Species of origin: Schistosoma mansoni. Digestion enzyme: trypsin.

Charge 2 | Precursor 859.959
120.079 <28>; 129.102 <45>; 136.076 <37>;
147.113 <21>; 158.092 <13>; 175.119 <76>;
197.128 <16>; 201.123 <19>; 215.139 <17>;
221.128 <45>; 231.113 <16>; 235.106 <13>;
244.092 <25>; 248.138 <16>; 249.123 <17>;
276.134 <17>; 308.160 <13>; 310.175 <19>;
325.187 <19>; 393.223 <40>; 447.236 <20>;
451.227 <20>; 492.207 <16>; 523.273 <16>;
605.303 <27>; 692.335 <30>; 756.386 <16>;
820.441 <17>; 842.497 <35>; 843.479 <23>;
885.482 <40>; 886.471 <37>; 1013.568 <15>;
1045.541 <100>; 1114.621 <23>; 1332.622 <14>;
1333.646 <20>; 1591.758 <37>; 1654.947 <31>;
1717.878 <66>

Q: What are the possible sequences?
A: TFNELTKPVIEHYK
How sure: 0.99
Competing matches: none

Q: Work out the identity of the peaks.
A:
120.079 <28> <imm. F>; 129.102 <45> <y(1)-H2O>; 136.076 <37> <imm. Y>;
147.113 <21> <y(1)>; 158.092 <13> <unknown>; 175.119 <76> <unknown>;
197.128 <16> <unknown>; 201.123 <19> <unknown>; 215.139 <17> <unknown>;
221.128 <45> <a(2)>; 231.113 <16> <b(2)-H2O>; 235.106 <13> <unknown>;
244.092 <25> <unknown>; 248.138 <16> <unknown>; 249.123 <17> <b(2)>;
276.134 <17> <unknown>; 308.160 <13> <unknown>; 310.175 <19> <y(2)>;
325.187 <19> <unknown>; 393.223 <40> <unknown>; 447.236 <20> <y(3)>;
451.227 <20> <unknown>; 492.207 <16> <b(4)>; 523.273 <16> <unknown>;
605.303 <27> <unknown>; 692.335 <30> <unknown>; 756.386 <16> <unknown>;
820.441 <17> <unknown>; 842.497 <35> <unknown>; 843.479 <23> <unknown>;
885.482 <40> <y(7)>; 886.471 <37> <unknown>; 1013.568 <15> <y(8)>;
1045.541 <100> <unknown>; 1114.621 <23> <y(9)>; 1332.622 <14> <unknown>;
1333.646 <20> <unknown>; 1591.758 <37> <unknown>; 1654.947 <31> <unknown>;
1717.878 <66> <unknown>

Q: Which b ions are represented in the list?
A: b2 and b4.